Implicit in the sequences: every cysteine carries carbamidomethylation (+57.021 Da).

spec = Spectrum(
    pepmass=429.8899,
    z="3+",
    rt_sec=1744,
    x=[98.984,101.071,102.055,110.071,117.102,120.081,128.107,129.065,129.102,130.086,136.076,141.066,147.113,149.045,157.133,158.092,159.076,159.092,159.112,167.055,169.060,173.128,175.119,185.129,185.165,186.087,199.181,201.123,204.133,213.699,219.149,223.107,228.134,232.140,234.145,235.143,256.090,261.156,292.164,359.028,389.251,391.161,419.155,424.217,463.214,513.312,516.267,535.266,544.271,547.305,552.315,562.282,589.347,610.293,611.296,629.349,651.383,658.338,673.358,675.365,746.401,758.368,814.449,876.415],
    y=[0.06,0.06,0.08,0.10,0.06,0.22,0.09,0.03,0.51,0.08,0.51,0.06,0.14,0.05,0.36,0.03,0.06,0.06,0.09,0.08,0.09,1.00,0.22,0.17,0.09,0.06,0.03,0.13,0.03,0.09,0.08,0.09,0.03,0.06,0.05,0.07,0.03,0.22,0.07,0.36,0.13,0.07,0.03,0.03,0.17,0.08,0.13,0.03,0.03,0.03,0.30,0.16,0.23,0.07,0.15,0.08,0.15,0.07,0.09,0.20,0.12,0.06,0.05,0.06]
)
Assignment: SIEGSYVYKGGK, 0.99
Formula: C58H90N14O19
Monoisotopic mass: 1286.6507 Da
Mass error: -2.2 ppm
Intensity explained: 42%
Backbone bonds with an ion: 8 of 11
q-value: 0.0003
Taxon: Dreissena polymorpha
Residues the ladder does not order: S1-I2, E3-S5
Annotated peaks: 173.13 [a2], 129.10 [y1-18], 136.08 [immonium Y], 552.32 [y5], 261.16 [y3], 651.38 [y6], 147.11 [y1], 201.12 [b2], 389.25 [y4], 130.09 [y1-17], 102.06 [immonium E], 814.45 [y7], 535.27 [y10-18^2+], 424.22 [parent-17^3+], 204.13 [y2], 544.27 [y10^2+]

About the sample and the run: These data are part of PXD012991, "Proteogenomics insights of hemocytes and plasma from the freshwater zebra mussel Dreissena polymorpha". The specimen is from Dreissena polymorpha. Digestion protease: trypsin. Acquisition was done on Q Exactive.